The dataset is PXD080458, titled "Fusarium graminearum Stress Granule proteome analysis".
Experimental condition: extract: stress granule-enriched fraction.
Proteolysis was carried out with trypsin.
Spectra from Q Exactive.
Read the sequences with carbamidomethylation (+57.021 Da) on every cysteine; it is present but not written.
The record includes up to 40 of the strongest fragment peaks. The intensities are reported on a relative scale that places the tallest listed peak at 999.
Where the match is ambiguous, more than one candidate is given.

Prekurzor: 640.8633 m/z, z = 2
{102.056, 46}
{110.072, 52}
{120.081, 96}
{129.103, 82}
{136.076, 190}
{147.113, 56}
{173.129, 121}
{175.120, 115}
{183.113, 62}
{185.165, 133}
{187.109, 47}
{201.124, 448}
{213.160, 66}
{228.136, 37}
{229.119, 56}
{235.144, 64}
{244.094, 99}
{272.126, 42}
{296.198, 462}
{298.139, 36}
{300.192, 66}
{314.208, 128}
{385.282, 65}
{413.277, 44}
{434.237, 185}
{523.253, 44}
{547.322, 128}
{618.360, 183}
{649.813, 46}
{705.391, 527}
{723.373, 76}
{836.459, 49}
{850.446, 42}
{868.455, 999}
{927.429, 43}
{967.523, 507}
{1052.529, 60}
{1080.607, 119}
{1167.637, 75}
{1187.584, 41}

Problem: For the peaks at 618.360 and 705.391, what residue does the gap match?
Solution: A residue mass of 87.032, that of serine (S), matches the observed gap of 87.031.

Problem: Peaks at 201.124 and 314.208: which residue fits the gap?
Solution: Gap: 113.084 | Match: leucine or isoleucine (L/I) | Residue mass: 113.084

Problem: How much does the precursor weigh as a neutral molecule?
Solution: Subtract 1.00728 from the m/z and multiply the result by 2: 1279.712 Da.

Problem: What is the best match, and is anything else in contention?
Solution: LSIVYSALGTTR (confidence 99%)

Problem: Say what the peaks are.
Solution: y8 = 868.46, y7 = 705.39, y9 = 967.52, b3-18 = 296.20, b2 = 201.12, imm(Y) = 136.08, y4 = 434.24, y6 = 618.36, int. IV-28 = 185.17, b3 = 314.21, y5 = 547.32, a2 = 173.13, y10 = 1080.61, y1 = 175.12, y11 = 1167.64, int. SIV = 300.19, int. IV = 213.16, a4 = 385.28, b2-18 = 183.11, b4 = 413.28, y8-18 = 850.45

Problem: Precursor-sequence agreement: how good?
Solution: Error in ppm: -1.2 (calculated m/z 640.8641).

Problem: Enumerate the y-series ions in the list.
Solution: y1, y4, y5, y6, y7, y8, y9, y10 and y11.

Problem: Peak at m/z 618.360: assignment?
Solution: Ion: y6. m/z: 618.360. Corresponds to the last 6 residues (ALGTTR), charge 1+.